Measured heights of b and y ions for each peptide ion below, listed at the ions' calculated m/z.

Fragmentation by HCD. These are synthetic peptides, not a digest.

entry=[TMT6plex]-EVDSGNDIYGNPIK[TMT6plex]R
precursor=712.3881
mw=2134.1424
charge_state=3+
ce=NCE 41
"m/z","relative abundance","Annotation"
"175.119","35","y1"
"359.213","49","b1"
"371.760","16","y4^2"
"428.782","4","y5^2"
"457.293","9","y6^2"
"458.281","22","b2"
"532.377","5","y2"
"538.824","11","y7^2"
"573.308","67","b3"
"595.366","34","y8^2"
"645.461","2","y3"
"652.880","3","y9^2"
"660.340","16","b4"
"709.901","2","y10^2"
"717.362","22","b5"
"738.412","4","y11^2"
"742.514","21","y4"
"781.928","17","y12^2"
"831.405","14","b6"
"856.557","5","y5"
"888.976","7","y14^2"
"913.578","25","y6"
"946.432","100","b7"
"1059.516","13","b8"
"1076.641","25","y7"
"1189.725","7","y8"
"1222.579","3","b9"
"1279.600","3","b10"
"1304.752","3","y9"
"1393.643","5","b11"
"1418.795","2","y10"
"1475.817","2","y11"
"1562.849","2","y12"
"1677.876","2","y13"

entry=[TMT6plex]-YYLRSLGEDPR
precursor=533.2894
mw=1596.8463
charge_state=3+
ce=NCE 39
"m/z","relative abundance","Annotation"
"175.119","29","y1"
"272.172","100","y2"
"393.234","4","b1"
"413.245","4","b4^2"
"456.761","1","b5^2"
"541.813","1","b7^2"
"556.297","4","b2"
"606.335","8","b8^2"
"663.848","37","b9^2"
"669.381","3","b3"

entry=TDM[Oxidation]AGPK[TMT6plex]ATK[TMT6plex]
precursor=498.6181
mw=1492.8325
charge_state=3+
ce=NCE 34
"m/z","relative abundance","Annotation"
"217.082","7","b2"
"364.117","13","b3"
"376.276","8","y1"
"435.154","3","b4"
"453.313","3","y4^2"
"477.323","9","y2"
"492.176","2","b5"
"501.839","86","y5^2"
"530.350","100","y6^2"
"548.361","13","y3"
"565.869","72","y7^2"
"639.386","15","y8^2"
"696.900","3","y9^2"

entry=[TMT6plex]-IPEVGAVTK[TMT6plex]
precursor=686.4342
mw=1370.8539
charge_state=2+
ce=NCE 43
"m/z","relative abundance","Annotation"
"343.254","100","b1"
"376.276","36","y1"
"440.307","2","b2"
"477.323","46","y2"
"515.311","1","y8^2"
"569.350","12","b3"
"576.392","18","y3"
"647.429","8","y4"
"668.418","3","b4"
"704.450","24","y5"
"725.440","3","b5"
"796.477","5","b6"
"803.519","14","y6"
"895.545","2","b7"
"932.561","4","y7"
"1029.614","39","y8"

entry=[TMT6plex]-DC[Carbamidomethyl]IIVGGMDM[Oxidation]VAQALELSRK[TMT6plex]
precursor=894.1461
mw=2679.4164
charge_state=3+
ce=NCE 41
"m/z","relative abundance","Annotation"
"345.197","28","b1"
"366.750","11","y4^2"
"376.276","41","y1"
"487.813","4","y6^2"
"505.228","64","b2"
"523.332","5","y7^2"
"618.312","76","b3"
"619.409","6","y3"
"622.880","12","y9^2"
"672.414","5","y10^2"
"731.396","100","b4"
"830.464","51","b5"
"861.536","10","y5"
"887.486","16","b6"
"944.507","23","b7"
"974.620","11","y6"
"1045.657","15","y7"
"1173.715","11","y8"
"1190.575","8","b9"
"1244.752","14","y9"

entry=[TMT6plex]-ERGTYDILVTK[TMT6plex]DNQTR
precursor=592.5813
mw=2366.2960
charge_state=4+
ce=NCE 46
"m/z","relative abundance","Annotation"
"175.119","42","y1"
"258.161","7","b2^2"
"276.167","3","y2"
"286.671","1","b3^2"
"337.195","2","b4^2"
"359.213","7","b1"
"404.225","3","y3"
"418.727","4","b5^2"
"476.240","100","b6^2"
"495.780","2","y6^2"
"515.314","2","b2"
"518.268","39","y4"
"532.782","13","b7^2"
"546.304","5","y7^2"
"589.324","9","b8^2"
"595.838","6","y8^2"
"617.352","1","b12^3"
"633.295","11","y5"
"638.859","2","b9^2"
"652.380","4","y9^2"
"708.922","1","y10^2"
"766.436","2","y11^2"
"836.446","2","b5"
"925.525","1","b12^2"
"951.473","16","b6"
"982.546","2","b13^2"
"1064.557","3","b7"
"1177.641","1","b8"

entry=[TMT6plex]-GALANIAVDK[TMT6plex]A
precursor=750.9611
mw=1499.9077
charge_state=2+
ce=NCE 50
"m/z","relative abundance","Annotation"
"287.192","2","b1"
"358.229","100","b2"
"447.313","35","y2"
"471.313","57","b3"
"542.350","36","b4"
"562.340","5","y3"
"656.393","55","b5"
"661.408","4","y4"
"732.445","4","y5"
"769.477","8","b6"
"840.514","5","b7"
"1054.609","1","b9"

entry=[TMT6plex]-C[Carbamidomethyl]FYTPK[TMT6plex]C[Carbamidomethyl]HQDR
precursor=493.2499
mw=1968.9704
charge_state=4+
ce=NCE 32
"m/z","relative abundance","Annotation"
"175.119","16","y1"
"278.135","3","y4^2"
"290.146","5","y2"
"358.151","3","y5^2"
"390.201","24","b1"
"390.540","15","y7^3"
"418.204","18","y3"
"536.780","13","y6^2"
"537.269","82","b2"
"555.263","18","y4"
"585.306","100","y7^2"
"628.349","4","b6^2"
"635.830","14","y8^2"
"700.333","41","b3"
"708.364","5","b7^2"
"715.294","10","y5"
"717.362","4","y9^2"
"801.380","12","b4"

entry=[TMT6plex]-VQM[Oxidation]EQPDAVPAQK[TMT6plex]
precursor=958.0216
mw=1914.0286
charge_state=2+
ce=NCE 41
"m/z","relative abundance","Annotation"
"329.239","34","b1"
"376.276","24","y1"
"457.297","33","b2"
"504.334","17","y2"
"575.371","7","y3"
"604.333","2","b3"
"672.424","100","y4"
"733.375","4","b4"
"771.493","7","y5"
"842.530","9","y6"
"861.434","4","b5"
"1054.609","8","y8"
"1073.513","3","b7"
"1144.551","2","b8"

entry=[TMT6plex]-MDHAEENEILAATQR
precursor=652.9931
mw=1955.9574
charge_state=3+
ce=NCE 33
"m/z","relative abundance","Annotation"
"175.119","7","y1"
"303.178","2","y2"
"307.152","53","b3^2"
"330.195","1","y6^2"
"342.670","28","b4^2"
"361.211","1","b1"
"404.225","8","y3"
"407.192","51","b5^2"
"471.713","40","b6^2"
"475.262","22","y4"
"476.238","16","b2"
"528.734","49","b7^2"
"546.299","49","y5"
"593.256","100","b8^2"
"613.297","16","b3"
"649.798","12","b9^2"
"659.383","56","y6"
"684.334","8","b4"
"706.340","2","b10^2"
"772.468","17","y7"
"813.376","5","b5"
"901.510","6","y8"
"942.419","3","b6"
"1015.553","6","y9"
"1056.462","1","b7"
"1144.596","3","y10"
"1185.504","2","b8"
"1273.638","2","y11"

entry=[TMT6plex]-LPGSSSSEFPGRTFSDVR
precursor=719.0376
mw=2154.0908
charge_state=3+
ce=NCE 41
"m/z","relative abundance","Annotation"
"175.119","23","y1"
"274.187","100","y2"
"343.254","24","b1"
"497.328","2","b3"
"584.361","2","b4"
"591.307","2","y10^2"
"623.315","1","y5"
"671.393","1","b5"
"724.362","2","y6"
"758.425","1","b6"
"845.457","2","b7"
"906.929","4","y17^2"
"941.463","4","b16^2"
"974.499","5","b8"
"1121.568","1","b9"

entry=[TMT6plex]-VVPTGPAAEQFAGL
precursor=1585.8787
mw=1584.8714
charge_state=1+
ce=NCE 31
"m/z","relative abundance","Annotation"
"329.239","45","b1"
"428.307","100","b2"
"525.360","4","b3"
"626.407","20","b4"
"683.429","22","b5"
"780.482","3","b6"
"851.519","16","b7"
"903.457","8","y9"
"922.556","21","b8"
"960.479","9","y10"
"1051.599","26","b9"
"1158.579","36","y12"
"1179.657","24","b10"
"1257.647","11","y13"
"1326.725","16","b11"
"1397.763","15","b12"
"1454.784","6","b13"

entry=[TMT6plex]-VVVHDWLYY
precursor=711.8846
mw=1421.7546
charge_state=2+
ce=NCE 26
"m/z","relative abundance","Annotation"
"332.721","2","b4^2"
"345.145","8","y2"
"390.234","34","b5^2"
"428.307","1","b2"
"458.229","1","y3"
"483.274","78","b6^2"
"527.375","5","b3"
"539.816","100","b7^2"
"621.348","33","b8^2"
"644.308","1","y4"
"664.434","6","b4"
"779.461","16","b5"
"896.394","1","y6"
"965.541","7","b6"
"1078.625","10","b7"